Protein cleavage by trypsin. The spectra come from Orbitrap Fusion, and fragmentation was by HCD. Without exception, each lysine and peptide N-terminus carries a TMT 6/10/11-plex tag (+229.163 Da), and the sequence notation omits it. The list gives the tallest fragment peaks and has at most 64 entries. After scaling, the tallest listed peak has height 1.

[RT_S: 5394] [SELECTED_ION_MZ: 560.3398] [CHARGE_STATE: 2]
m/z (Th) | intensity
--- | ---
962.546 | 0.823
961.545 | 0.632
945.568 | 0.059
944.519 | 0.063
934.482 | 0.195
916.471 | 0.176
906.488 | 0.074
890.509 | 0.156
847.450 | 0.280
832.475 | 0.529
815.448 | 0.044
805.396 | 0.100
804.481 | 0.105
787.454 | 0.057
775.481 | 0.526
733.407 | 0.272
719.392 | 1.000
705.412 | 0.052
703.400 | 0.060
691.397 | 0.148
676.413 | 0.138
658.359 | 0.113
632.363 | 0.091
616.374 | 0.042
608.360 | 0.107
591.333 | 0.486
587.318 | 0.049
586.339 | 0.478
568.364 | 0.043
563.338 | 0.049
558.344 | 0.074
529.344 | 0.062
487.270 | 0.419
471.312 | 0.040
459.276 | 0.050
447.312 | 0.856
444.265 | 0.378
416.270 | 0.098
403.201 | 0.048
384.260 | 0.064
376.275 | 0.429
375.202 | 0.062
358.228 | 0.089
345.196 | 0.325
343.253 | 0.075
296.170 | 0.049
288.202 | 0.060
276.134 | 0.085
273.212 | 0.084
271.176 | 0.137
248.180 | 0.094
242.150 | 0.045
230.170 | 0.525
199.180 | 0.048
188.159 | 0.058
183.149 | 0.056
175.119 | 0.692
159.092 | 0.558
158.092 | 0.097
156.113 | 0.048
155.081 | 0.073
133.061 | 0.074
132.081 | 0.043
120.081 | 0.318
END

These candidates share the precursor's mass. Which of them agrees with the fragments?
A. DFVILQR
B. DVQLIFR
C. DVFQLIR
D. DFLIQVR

Candidate C: DVFQLIR.

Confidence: 99%
Fragment assignments:
175.119	y1
288.202	y2
529.344	y4
676.413	y5
775.481	y6
345.196	b1
444.265	b2
591.333	b3
719.392	b4
832.475	b5
945.568	b6
158.092	y1-NH3
271.176	y2-NH3
384.260	y3-NH3
815.448	b5-NH3
416.270	a2
563.338	a3
691.397	a4
804.481	a5
375.202	internal VFQ
120.081	Imm-F
230.170	whole tag